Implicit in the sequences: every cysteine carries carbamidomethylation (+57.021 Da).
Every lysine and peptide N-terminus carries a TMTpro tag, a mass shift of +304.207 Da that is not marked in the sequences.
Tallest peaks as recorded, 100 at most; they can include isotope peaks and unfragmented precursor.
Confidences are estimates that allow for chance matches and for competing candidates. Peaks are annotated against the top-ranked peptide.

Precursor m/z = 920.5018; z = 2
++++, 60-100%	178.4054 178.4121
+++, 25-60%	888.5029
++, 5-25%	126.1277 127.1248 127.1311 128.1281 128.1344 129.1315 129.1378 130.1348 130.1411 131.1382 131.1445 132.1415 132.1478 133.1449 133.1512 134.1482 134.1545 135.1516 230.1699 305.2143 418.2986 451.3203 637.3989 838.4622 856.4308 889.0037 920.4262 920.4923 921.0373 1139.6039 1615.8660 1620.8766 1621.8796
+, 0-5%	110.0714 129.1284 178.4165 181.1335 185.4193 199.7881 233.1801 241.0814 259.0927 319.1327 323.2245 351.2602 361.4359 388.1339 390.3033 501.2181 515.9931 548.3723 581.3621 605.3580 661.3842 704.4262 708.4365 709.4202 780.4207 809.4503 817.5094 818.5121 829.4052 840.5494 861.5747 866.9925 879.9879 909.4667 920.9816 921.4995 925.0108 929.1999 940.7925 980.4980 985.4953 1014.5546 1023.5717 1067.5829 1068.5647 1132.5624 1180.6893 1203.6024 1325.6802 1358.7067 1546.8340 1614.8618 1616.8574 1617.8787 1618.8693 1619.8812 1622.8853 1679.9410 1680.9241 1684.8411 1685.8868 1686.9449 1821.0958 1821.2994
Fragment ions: 451.3203 is y1; 637.3989 is y2; 708.4365 is y3; 418.2986 is b1; 581.3621 is b2; 709.4202 is b3; 838.4622 is b4; 985.4953 is b5; 1132.5624 is b6; 1203.6024 is b7; 1067.5829 is y6-CH4SO; 1358.7067 is y8-CH4SO; 921.4995 is b5-CH4SO; 1068.5647 is b6-CH4SO; 1139.6039 is b7-CH4SO; 1325.6802 is b8-CH4SO; 390.3033 is a1; 888.5029 is parent-CH4SO++; 305.2143 is tag ion; 126.1277 is reporter ion; 127.1248 is reporter ion; 127.1311 is reporter ion; 128.1281 is reporter ion; 128.1344 is reporter ion; 129.1284 is reporter ion; 129.1315 is reporter ion; 129.1378 is reporter ion; 130.1348 is reporter ion; 130.1411 is reporter ion; 131.1382 is reporter ion; 131.1445 is reporter ion; 132.1415 is reporter ion; 132.1478 is reporter ion; 133.1449 is reporter ion; 133.1512 is reporter ion; 134.1482 is reporter ion; 134.1545 is reporter ion; 135.1516 is reporter ion; 889.0037 is parent-CH4SO++ isotope
Peptide call: LYQEM(+15.99)FAWK, probable
Elemental formula: C75[13C]14H132N14[15N]4O21S; Calculated monoisotopic mass: 1838.9886 Da; Share of listed intensity explained: 49%; Cleavages seen: 8 of 8; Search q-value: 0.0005; Source protein: Cytoplasmic dynein 1 heavy chain 1 (DYNC1H1, Q14204); Protein's organism: Homo sapiens; Order not shown by the fragments: none

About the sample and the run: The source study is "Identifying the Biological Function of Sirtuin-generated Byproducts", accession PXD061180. Organism of origin: Homo sapiens. Proteins were cut into peptides with trypsin. The spectra come from Orbitrap Fusion Lumos, and fragmentation was by HCD.